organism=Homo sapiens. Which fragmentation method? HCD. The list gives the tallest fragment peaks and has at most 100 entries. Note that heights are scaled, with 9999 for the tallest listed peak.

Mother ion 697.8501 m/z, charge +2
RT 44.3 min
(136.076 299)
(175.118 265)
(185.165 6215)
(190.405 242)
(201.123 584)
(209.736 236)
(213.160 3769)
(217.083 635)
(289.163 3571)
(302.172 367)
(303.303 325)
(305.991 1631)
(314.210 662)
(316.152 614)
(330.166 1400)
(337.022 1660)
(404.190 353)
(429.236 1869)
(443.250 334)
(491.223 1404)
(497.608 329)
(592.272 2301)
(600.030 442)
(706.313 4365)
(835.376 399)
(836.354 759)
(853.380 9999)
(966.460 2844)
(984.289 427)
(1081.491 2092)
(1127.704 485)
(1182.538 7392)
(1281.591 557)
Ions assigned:
y1	175.118
a2	185.165
int. VT	201.123
b2	213.160
int. TD	217.083
y3	289.163
b3	314.210
int. VTD	316.152
int. TDI	330.166
y4	404.190
b4	429.236
y5	491.223
y6	592.272
y7	706.313
y8-H2O	835.376
y8-NH3	836.354
y8	853.380
y9	966.460
y10	1081.491
y11	1182.538
Best match: IVTDIFNTSDGGR (confidence 0.99)
Formula: C59H95N17O22
Precursor mass error: +1.4 ppm
Matched intensity: 88%
Bonds covered: 10 of 12
Protein: 5-hydroxytryptamine receptor 2C (HTR2C, P28335)
Protein positions: 33-45
Protein's organism: Homo sapiens
Measured neutral mass: 1393.686 Da
Order not fixed by the main ion series: I1-V2